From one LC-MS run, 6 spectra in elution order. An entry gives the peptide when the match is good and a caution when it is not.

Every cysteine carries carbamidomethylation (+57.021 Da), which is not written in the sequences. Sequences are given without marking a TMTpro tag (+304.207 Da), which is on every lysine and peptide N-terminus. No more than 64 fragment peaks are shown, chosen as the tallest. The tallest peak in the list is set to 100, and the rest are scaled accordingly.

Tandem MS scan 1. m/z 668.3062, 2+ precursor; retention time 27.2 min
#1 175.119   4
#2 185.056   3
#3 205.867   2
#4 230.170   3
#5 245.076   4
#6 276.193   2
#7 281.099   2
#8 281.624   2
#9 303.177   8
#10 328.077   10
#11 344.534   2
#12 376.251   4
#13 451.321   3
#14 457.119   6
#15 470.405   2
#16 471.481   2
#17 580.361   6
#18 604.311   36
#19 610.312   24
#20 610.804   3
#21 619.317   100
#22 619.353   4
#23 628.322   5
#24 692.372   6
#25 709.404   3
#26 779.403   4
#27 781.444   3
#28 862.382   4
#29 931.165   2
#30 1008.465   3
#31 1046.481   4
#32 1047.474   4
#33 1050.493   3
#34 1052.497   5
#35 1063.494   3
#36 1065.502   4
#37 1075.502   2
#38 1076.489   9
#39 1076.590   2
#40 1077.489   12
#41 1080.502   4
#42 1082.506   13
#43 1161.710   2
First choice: ANMASSS[+79.9663]QR
P(correct): 55%
Competing matches: ANMASS[+79.9663]SQR 40%
Source protein: Centrin-2 (CETN2, P41208) | Taxon: Homo sapiens
Matched peaks (top candidate):
#1 175.119   4 "y1"
#2 185.056   3 "n/a"
#3 205.867   2 "n/a"
#4 230.170   3 "n/a"
#5 245.076   4 "n/a"
#6 276.193   2 "n/a"
#7 281.099   2 "n/a"
#8 281.624   2 "n/a"
#9 303.177   8 "y2"
#10 328.077   10 "n/a"
#11 344.534   2 "n/a"
#12 376.251   4 "b1"
#13 451.321   3 "n/a"
#14 457.119   6 "n/a"
#15 470.405   2 "n/a"
#16 471.481   2 "n/a"
#17 580.361   6 "n/a"
#18 604.311   36 "b3-17"
#19 610.312   24 "n/a"
#20 610.804   3 "n/a"
#21 619.317   100 "prec-98(2+)"
#22 619.353   4 "n/a"
#23 628.322   5 "n/a"
#24 692.372   6 "b4"
#25 709.404   3 "n/a"
#26 779.403   4 "b5"
#27 781.444   3 "n/a"
#28 862.382   4 "y8-98"
#29 931.165   2 "n/a"
#30 1008.465   3 "n/a"
#31 1046.481   4 "n/a"
#32 1047.474   4 "n/a"
#33 1050.493   3 "n/a"
#34 1052.497   5 "n/a"
#35 1063.494   3 "n/a"
#36 1065.502   4 "n/a"
#37 1075.502   2 "n/a"
#38 1076.489   9 "n/a"
#39 1076.590   2 "n/a"
#40 1077.489   12 "n/a"
#41 1080.502   4 "n/a"
#42 1082.506   13 "n/a"
#43 1161.710   2 "n/a"

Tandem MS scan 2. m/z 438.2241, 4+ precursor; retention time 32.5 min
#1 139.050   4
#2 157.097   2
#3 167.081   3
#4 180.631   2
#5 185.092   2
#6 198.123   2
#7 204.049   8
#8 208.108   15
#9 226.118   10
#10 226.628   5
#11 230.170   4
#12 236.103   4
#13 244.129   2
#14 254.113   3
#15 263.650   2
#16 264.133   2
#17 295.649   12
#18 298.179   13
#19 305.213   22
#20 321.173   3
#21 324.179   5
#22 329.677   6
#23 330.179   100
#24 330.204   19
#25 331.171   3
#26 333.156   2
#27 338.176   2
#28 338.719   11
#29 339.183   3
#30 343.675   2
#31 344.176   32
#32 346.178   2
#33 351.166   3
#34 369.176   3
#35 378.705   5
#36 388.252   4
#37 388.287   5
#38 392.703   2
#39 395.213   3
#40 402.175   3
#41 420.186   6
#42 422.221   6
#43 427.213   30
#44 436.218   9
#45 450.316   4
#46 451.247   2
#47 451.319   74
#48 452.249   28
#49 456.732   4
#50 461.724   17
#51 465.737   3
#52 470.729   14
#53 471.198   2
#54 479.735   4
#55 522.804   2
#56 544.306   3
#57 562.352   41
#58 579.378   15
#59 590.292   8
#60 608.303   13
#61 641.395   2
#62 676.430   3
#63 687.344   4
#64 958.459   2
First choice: M[+15.9949]SS[+79.9663]PPSSPQK
P(correct): 60%
Competing matches: M[+15.9949]SSPPSS[+79.9663]PQK 25%; M[+15.9949]S[+79.9663]SPPSSPQK 10%
Source protein: Fibronectin type-III domain-containing protein 3A (FNDC3A, Q9Y2H6) | Taxon: Homo sapiens
Matched peaks (top candidate):
#1 139.050   4 "n/a"
#2 157.097   2 "n/a"
#3 167.081   3 "n/a"
#4 180.631   2 "n/a"
#5 185.092   2 "n/a"
#6 198.123   2 "n/a"
#7 204.049   8 "n/a"
#8 208.108   15 "n/a"
#9 226.118   10 "n/a"
#10 226.628   5 "n/a"
#11 230.170   4 "n/a"
#12 236.103   4 "n/a"
#13 244.129   2 "n/a"
#14 254.113   3 "n/a"
#15 263.650   2 "n/a"
#16 264.133   2 "n/a"
#17 295.649   12 "n/a"
#18 298.179   13 "n/a"
#19 305.213   22 "intact tag"
#20 321.173   3 "n/a"
#21 324.179   5 "n/a"
#22 329.677   6 "n/a"
#23 330.179   100 "n/a"
#24 330.204   19 "y3-17(2+)"
#25 331.171   3 "n/a"
#26 333.156   2 "n/a"
#27 338.176   2 "n/a"
#28 338.719   11 "y3(2+)"
#29 339.183   3 "n/a"
#30 343.675   2 "n/a"
#31 344.176   32 "n/a"
#32 346.178   2 "n/a"
#33 351.166   3 "n/a"
#34 369.176   3 "internal PPSS"
#35 378.705   5 "n/a"
#36 388.252   4 "n/a"
#37 388.287   5 "n/a"
#38 392.703   2 "n/a"
#39 395.213   3 "n/a"
#40 402.175   3 "n/a"
#41 420.186   6 "n/a"
#42 422.221   6 "prec-64(4+)"
#43 427.213   30 "n/a"
#44 436.218   9 "n/a"
#45 450.316   4 "n/a"
#46 451.247   2 "n/a"
#47 451.319   74 "y1"
#48 452.249   28 "b1"
#49 456.732   4 "n/a"
#50 461.724   17 "n/a"
#51 465.737   3 "n/a"
#52 470.729   14 "n/a"
#53 471.198   2 "n/a"
#54 479.735   4 "n/a"
#55 522.804   2 "y7(2+)"
#56 544.306   3 "n/a"
#57 562.352   41 "y2-17"
#58 579.378   15 "y2"
#59 590.292   8 "n/a"
#60 608.303   13 "b3-98"
#61 641.395   2 "n/a"
#62 676.430   3 "y3"
#63 687.344   4 "n/a"
#64 958.459   2 "n/a"

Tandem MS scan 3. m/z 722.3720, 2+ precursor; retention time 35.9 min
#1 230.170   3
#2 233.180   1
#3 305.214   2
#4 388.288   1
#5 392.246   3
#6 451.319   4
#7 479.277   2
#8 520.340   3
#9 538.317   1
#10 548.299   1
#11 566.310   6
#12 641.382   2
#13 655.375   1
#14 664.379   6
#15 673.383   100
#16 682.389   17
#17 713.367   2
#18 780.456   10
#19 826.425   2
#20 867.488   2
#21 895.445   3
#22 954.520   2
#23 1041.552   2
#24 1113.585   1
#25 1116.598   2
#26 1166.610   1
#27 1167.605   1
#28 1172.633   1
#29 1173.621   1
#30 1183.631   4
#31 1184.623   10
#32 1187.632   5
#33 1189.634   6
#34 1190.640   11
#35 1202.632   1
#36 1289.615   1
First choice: SSSPYS[+79.9663]K
P(correct): 99%
Mods: phosphorylation on S6 | Mass error: -0.6 ppm | Share of listed intensity explained: 65% | Bond coverage: 5 of 6 | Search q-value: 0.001 | Source protein: Bcl-2-associated transcription factor 1 (BCLAF1, Q9NYF8) | Taxon: Homo sapiens
Matched peaks:
#1 230.170   3 "n/a"
#2 233.180   1 "n/a"
#3 305.214   2 "intact tag"
#4 388.288   1 "n/a"
#5 392.246   3 "b1"
#6 451.319   4 "y1"
#7 479.277   2 "b2"
#8 520.340   3 "y2-98"
#9 538.317   1 "a3"
#10 548.299   1 "b3-18"
#11 566.310   6 "b3"
#12 641.382   2 "n/a"
#13 655.375   1 "n/a"
#14 664.379   6 "n/a"
#15 673.383   100 "prec-98(2+)"
#16 682.389   17 "n/a"
#17 713.367   2 "prec-18(2+)"
#18 780.456   10 "y4-98"
#19 826.425   2 "b5"
#20 867.488   2 "y5-98"
#21 895.445   3 "b6-98"
#22 954.520   2 "y6-98"
#23 1041.552   2 "n/a"
#24 1113.585   1 "n/a"
#25 1116.598   2 "n/a"
#26 1166.610   1 "n/a"
#27 1167.605   1 "n/a"
#28 1172.633   1 "n/a"
#29 1173.621   1 "n/a"
#30 1183.631   4 "n/a"
#31 1184.623   10 "n/a"
#32 1187.632   5 "n/a"
#33 1189.634   6 "n/a"
#34 1190.640   11 "n/a"
#35 1202.632   1 "n/a"
#36 1289.615   1 "n/a"

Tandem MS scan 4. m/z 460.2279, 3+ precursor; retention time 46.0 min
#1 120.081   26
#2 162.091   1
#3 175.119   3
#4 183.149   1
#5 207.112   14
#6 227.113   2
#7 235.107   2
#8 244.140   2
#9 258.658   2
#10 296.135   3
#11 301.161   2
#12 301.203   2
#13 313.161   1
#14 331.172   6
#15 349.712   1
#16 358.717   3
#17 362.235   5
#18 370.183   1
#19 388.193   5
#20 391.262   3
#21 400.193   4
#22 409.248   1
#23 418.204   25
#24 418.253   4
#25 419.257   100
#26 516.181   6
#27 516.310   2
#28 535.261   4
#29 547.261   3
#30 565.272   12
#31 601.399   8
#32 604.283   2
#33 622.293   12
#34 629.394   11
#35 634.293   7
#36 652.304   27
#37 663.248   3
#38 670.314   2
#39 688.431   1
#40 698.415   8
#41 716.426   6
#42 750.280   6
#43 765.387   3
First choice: GGPISFSSS[+79.9663]R
P(correct): 80%
Competing matches: GGPISFSS[+79.9663]SR 15%
Source protein: Myosin-10 (MYH10, P35580) | Taxon: Homo sapiens
Matched peaks (top candidate):
#1 120.081   26 "immonium F"
#2 162.091   1 "n/a"
#3 175.119   3 "y1"
#4 183.149   1 "n/a"
#5 207.112   14 "internal SF-28"
#6 227.113   2 "n/a"
#7 235.107   2 "internal SF"
#8 244.140   2 "y2-98"
#9 258.658   2 "n/a"
#10 296.135   3 "n/a"
#11 301.161   2 "n/a"
#12 301.203   2 "n/a"
#13 313.161   1 "n/a"
#14 331.172   6 "y3-98"
#15 349.712   1 "n/a"
#16 358.717   3 "n/a"
#17 362.235   5 "b1"
#18 370.183   1 "n/a"
#19 388.193   5 "n/a"
#20 391.262   3 "a2"
#21 400.193   4 "n/a"
#22 409.248   1 "n/a"
#23 418.204   25 "y4-98"
#24 418.253   4 "n/a"
#25 419.257   100 "b2"
#26 516.181   6 "y4"
#27 516.310   2 "b3"
#28 535.261   4 "n/a"
#29 547.261   3 "n/a"
#30 565.272   12 "y5-98"
#31 601.399   8 "a4"
#32 604.283   2 "n/a"
#33 622.293   12 "n/a"
#34 629.394   11 "b4"
#35 634.293   7 "n/a"
#36 652.304   27 "y6-98"
#37 663.248   3 "y5"
#38 670.314   2 "n/a"
#39 688.431   1 "a5"
#40 698.415   8 "b5-18"
#41 716.426   6 "b5"
#42 750.280   6 "y6"
#43 765.387   3 "y7-98"

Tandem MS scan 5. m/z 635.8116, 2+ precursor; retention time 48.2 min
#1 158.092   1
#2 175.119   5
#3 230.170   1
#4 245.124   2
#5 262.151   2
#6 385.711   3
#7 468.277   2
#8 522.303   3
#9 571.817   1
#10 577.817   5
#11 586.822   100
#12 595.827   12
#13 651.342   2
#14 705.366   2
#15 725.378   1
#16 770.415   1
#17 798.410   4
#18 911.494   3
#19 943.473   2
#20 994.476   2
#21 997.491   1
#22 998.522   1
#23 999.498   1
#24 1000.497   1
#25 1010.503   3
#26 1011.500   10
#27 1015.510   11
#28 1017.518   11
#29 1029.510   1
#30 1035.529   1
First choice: YGGS[+79.9663]FLSR
P(correct): 99%
Mods: phosphorylation on S4 | Mass error: +0.6 ppm | Share of listed intensity explained: 65% | Bond coverage: 4 of 7 | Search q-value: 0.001 | Source protein: IQ motif and SEC7 domain-containing protein 2 (IQSEC2, Q5JU85) | Taxon: Homo sapiens
Matched peaks:
#1 158.092   1 "y1-17"
#2 175.119   5 "y1"
#3 230.170   1 "n/a"
#4 245.124   2 "y2-17"
#5 262.151   2 "y2"
#6 385.711   3 "n/a"
#7 468.277   2 "b1"
#8 522.303   3 "y4"
#9 571.817   1 "n/a"
#10 577.817   5 "n/a"
#11 586.822   100 "prec-98(2+)"
#12 595.827   12 "n/a"
#13 651.342   2 "b4-98"
#14 705.366   2 "y7-98"
#15 725.378   1 "n/a"
#16 770.415   1 "n/a"
#17 798.410   4 "b5-98"
#18 911.494   3 "b6-98"
#19 943.473   2 "n/a"
#20 994.476   2 "n/a"
#21 997.491   1 "n/a"
#22 998.522   1 "b7-98"
#23 999.498   1 "n/a"
#24 1000.497   1 "n/a"
#25 1010.503   3 "n/a"
#26 1011.500   10 "n/a"
#27 1015.510   11 "n/a"
#28 1017.518   11 "n/a"
#29 1029.510   1 "n/a"
#30 1035.529   1 "n/a"

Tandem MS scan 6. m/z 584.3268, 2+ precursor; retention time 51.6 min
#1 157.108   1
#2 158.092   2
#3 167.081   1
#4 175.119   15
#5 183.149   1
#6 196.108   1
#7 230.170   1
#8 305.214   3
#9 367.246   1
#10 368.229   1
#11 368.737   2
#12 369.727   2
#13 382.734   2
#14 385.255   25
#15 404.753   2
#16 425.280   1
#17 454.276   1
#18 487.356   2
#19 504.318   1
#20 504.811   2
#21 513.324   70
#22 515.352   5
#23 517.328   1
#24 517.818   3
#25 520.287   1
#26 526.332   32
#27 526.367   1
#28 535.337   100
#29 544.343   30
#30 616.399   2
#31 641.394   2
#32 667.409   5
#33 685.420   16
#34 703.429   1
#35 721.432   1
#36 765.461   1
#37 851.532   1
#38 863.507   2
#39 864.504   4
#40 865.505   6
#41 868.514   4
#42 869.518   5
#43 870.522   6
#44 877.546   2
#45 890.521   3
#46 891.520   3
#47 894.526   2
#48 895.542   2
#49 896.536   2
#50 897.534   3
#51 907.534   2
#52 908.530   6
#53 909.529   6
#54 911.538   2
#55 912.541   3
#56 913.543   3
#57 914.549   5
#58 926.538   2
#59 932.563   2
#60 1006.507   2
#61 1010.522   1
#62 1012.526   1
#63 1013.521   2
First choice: PLTS[+79.9663]PLR
P(correct): 60%
Matched peaks:
#1 157.108   1 "y1-18"
#2 158.092   2 "y1-17"
#3 167.081   1 "n/a"
#4 175.119   15 "y1"
#5 183.149   1 "n/a"
#6 196.108   1 "n/a"
#7 230.170   1 "n/a"
#8 305.214   3 "intact tag"
#9 367.246   1 "y3-18"
#10 368.229   1 "y3-17"
#11 368.737   2 "n/a"
#12 369.727   2 "n/a"
#13 382.734   2 "n/a"
#14 385.255   25 "y3"
#15 404.753   2 "n/a"
#16 425.280   1 "n/a"
#17 454.276   1 "y4-98"
#18 487.356   2 "a2"
#19 504.318   1 "n/a"
#20 504.811   2 "n/a"
#21 513.324   70 "n/a"
#22 515.352   5 "b2"
#23 517.328   1 "n/a"
#24 517.818   3 "n/a"
#25 520.287   1 "n/a"
#26 526.332   32 "n/a"
#27 526.367   1 "n/a"
#28 535.337   100 "prec-98(2+)"
#29 544.343   30 "n/a"
#30 616.399   2 "b3"
#31 641.394   2 "n/a"
#32 667.409   5 "n/a"
#33 685.420   16 "b4-98"
#34 703.429   1 "n/a"
#35 721.432   1 "n/a"
#36 765.461   1 "n/a"
#37 851.532   1 "n/a"
#38 863.507   2 "n/a"
#39 864.504   4 "n/a"
#40 865.505   6 "n/a"
#41 868.514   4 "n/a"
#42 869.518   5 "n/a"
#43 870.522   6 "n/a"
#44 877.546   2 "n/a"
#45 890.521   3 "n/a"
#46 891.520   3 "n/a"
#47 894.526   2 "n/a"
#48 895.542   2 "b6-98"
#49 896.536   2 "n/a"
#50 897.534   3 "n/a"
#51 907.534   2 "n/a"
#52 908.530   6 "n/a"
#53 909.529   6 "n/a"
#54 911.538   2 "n/a"
#55 912.541   3 "n/a"
#56 913.543   3 "n/a"
#57 914.549   5 "n/a"
#58 926.538   2 "n/a"
#59 932.563   2 "n/a"
#60 1006.507   2 "n/a"
#61 1010.522   1 "n/a"
#62 1012.526   1 "n/a"
#63 1013.521   2 "n/a"

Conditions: Sample origin: Homo sapiens. The study builds a human iPSC-derived sensory neuron model of paclitaxel-induced axon degeneration and screens kinase inhibitors for neuroprotection, identifying STE20 kinases (MAP4K4, MINK1, TNIK) as targets. This dataset holds the 24 high-pH reversed-phase fractions of one TMTpro 18plex phosphoproteome multiplex, in which the compared conditions are mixed within each run. Experimental condition: run type: fraction series; extract: Fe-NTA phosphopeptide enrichment; fraction: 24. Proteolysis was carried out with trypsin. Mass spectrometer Orbitrap Ascend, fragmentation HCD.